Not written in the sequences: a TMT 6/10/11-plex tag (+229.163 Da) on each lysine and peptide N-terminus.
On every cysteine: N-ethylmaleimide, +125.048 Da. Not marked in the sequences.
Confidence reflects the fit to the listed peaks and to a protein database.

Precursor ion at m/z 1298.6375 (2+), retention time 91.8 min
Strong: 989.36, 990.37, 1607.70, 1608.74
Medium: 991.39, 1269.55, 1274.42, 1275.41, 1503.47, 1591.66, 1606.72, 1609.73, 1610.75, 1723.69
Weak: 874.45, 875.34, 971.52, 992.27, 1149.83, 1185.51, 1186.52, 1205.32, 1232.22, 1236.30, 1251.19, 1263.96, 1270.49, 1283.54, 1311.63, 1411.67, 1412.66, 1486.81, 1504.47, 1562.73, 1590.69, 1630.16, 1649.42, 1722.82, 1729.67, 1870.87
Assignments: b6 (989.36), y13 (1607.70), b6 isotope (990.37), b9-NH3 (1269.55), b5 (874.45), y13-NH3 (1590.69), y11 (1411.67), y11 isotope (1412.66), y14 (1722.82), b8 (1185.51), b9-NH3 isotope (1270.49), b6-H2O (971.52), b5 isotope (875.34)
Best match: DTCTVDPVTNQNLQYFLDR, 60%; else something unlisted, 40%
Neutral mass: 2595.260 Da

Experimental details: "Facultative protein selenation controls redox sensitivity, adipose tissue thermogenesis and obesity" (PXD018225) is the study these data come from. This sample is of Mus musculus origin. The digestion used trypsin. Instrument: LTQ Orbitrap Velos; fragmentation: CID. Expect fragment mass errors of up to 0.5 m/z.